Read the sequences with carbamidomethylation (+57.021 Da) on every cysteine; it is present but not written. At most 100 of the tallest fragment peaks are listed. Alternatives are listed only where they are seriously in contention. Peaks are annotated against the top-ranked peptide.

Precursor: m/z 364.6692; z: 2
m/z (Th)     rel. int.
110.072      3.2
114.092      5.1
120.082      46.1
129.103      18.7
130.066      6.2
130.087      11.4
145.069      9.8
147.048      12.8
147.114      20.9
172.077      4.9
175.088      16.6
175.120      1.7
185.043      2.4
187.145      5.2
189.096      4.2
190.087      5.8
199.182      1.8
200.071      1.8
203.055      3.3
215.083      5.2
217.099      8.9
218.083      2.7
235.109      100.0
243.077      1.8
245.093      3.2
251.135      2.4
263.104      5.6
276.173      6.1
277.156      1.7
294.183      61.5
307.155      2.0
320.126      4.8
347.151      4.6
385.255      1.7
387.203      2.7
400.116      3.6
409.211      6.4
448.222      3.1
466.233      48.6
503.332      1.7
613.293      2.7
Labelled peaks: 147.114 -> y1 +K | 294.183 -> y2 +F | 409.211 -> y3 +D | 466.233 -> y4 +G | 307.155 -> y5++ +F | 263.104 -> b2 +DF | 320.126 -> b3 +G | 129.103 -> y1-H2O | 130.087 -> y1-NH3 | 276.173 -> y2-H2O | 277.156 -> y2-NH3 | 448.222 -> y4-H2O | 245.093 -> b2-H2O | 235.109 -> a2 | 120.082 -> imm(F)
Peptide: DFGDFK
Reliability: almost certain, 99%
Other contenders: nothing close
Mods: none
Chemical formula: C34H45N7O11
Calculated mass: 727.3177 Da
Precursor error: +8.4 ppm
From protein: Rho GTPase-activating protein 26 (ARHGAP26, Q9UNA1)
Species: Homo sapiens

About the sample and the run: Material from Homo sapiens was analysed. The digesting enzyme was trypsin. Note that fragmentation was by HCD.